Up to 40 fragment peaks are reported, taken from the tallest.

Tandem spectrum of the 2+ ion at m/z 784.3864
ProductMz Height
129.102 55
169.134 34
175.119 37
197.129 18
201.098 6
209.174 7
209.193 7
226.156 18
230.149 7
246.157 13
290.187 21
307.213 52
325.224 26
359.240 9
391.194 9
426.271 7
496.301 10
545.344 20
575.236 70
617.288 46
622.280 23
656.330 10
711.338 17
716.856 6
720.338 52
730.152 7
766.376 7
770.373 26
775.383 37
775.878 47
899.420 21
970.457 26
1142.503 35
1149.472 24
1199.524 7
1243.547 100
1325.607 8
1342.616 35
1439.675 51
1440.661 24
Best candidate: KPVTD[+57.0215]AENC[+57.0215]HLAR
Certainty: 0.90
Alternatives: -
Modified residues: carbamidomethylation on D5 and carbamidomethylation on C9
Formula: C64H106N22O22S
Precursor error: +0.6 ppm
Cleavages seen: 12 of 12
Assignments:
1243.547,y10
307.213,b3-H2O
720.338,y12++
1439.675,y12
775.878,precursor-NH3++
175.119,y1
775.383,precursor-H2O++
1142.503,y9
1342.616,y11
169.134,internal PV-CO
325.224,b3
970.457,y8
770.373,y6
622.280,y10++
899.420,y7
197.129,internal PV
226.156,b2
711.338,y12-H2O++
246.157,y2
656.330,y5
496.301,y4
391.194,b7-NH3++
359.240,y3
1325.607,y11-NH3
426.271,b4

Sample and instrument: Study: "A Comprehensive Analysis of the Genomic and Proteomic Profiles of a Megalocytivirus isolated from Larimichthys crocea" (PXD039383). The sample was prepared from Megalocytivirus sp. Genome sequencing and label-free proteomics of a megalocytivirus strain isolated from large yellow croaker, aimed at cataloguing the viral proteins. One run analyses the supernatant of virus-infected MFF-1 cells and one analyses sucrose-gradient purified virions. Lysis in urea/SDS buffer, reduction with DTT, alkylation with iodoacetamide, acetone precipitation, trypsin digestion, C18 desalting; nanoLC C18 with Q Exactive HF, data-dependent acquisition, m/z 350-1500. Recorded for this sample: strain: FD201807; material: supernatant of virus-infected cells; genome: OQ475017. Proteolysis was carried out with trypsin. Acquired on Q Exactive HF with HCD.